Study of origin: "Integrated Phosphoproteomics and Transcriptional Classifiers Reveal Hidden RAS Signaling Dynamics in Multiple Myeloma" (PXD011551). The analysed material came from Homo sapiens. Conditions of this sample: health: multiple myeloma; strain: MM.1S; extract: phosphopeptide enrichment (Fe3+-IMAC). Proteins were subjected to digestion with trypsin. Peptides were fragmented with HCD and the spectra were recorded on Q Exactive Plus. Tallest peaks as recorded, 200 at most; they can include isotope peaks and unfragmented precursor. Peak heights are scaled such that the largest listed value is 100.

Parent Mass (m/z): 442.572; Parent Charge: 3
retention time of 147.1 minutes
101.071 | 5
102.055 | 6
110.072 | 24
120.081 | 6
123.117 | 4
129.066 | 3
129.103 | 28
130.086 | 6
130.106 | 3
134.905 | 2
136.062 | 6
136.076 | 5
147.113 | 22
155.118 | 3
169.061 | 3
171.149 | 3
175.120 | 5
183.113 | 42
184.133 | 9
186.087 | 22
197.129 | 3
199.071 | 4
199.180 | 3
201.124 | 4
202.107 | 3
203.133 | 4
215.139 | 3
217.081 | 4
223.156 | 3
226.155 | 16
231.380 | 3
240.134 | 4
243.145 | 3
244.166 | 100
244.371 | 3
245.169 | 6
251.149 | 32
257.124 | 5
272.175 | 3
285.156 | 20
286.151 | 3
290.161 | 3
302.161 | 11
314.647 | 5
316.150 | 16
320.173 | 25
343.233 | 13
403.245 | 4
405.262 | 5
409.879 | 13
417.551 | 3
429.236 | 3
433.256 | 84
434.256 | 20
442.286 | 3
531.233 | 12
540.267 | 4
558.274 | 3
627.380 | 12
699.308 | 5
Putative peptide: HLS(ph)LPAGQVVPK
ID confidence: 0.99
Modifications: phosphorylation on S3
Theoretical neutral mass: 1324.6904 Da
Share of listed intensity explained: 69%
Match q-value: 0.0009
Protein match: Hyccin 2 (HYCC2, Q8IXS8)
Residues: 428-439
Precursor neutral mass: 1324.694 Da
Stretches of unproven order: H1-L2, S3-L4, G7-V9
Peak labels:
244.166 y2
433.256 b4-H3PO4
251.149 b2
129.103 y1-H2O
320.173 b3-H3PO4
110.072 imm. H
147.113 y1
186.087 internal GQ
434.256 b4-H3PO4+i
285.156 internal GQV
226.155 y2-H2O
343.233 y3
627.380 y6
531.233 b4
245.169 y2+i
130.086 y1-NH3
314.647 b5(2+)
257.124 internal AGQ
101.071 imm. Q
223.156 a2
129.066 internal AG
197.129 internal VP
130.106 y1-H2O+i